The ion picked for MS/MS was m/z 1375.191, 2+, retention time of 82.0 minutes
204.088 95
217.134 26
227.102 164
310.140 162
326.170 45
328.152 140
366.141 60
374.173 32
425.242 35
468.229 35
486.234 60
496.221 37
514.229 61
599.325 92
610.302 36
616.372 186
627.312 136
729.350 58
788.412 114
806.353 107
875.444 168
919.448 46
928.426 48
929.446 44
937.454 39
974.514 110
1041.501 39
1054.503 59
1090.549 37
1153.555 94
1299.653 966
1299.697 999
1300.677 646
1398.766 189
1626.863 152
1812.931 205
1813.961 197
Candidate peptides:
1. YFPETWIWDLVPLDVSGDGELAVK [0.90]
Mods: none; Intensity explained: 54%; Backbone bonds with an ion: 8 of 23; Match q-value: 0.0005; Observed mass: 2748.367 Da
Peak assignments: 227.102 is int PE; 310.140 is int PET-H2O; 326.170 is int PLD; 328.152 is int PET; 374.173 is int FPE; 425.242 is int DLVP; 514.229 is int PETW; 616.372 is y6; 627.312 is int PETWI; 788.412 is y8; 806.353 is b6-H2O; 875.444 is y9; 919.448 is b7-H2O; 937.454 is b7; 974.514 is y10; 1299.697 is y13; 1398.766 is y14; 1626.863 is y16; 1812.931 is y17

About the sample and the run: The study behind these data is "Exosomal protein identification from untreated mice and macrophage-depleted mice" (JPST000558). Sample: Mus musculus. The peptides result from digestion with trypsin. MS used: Q Exactive.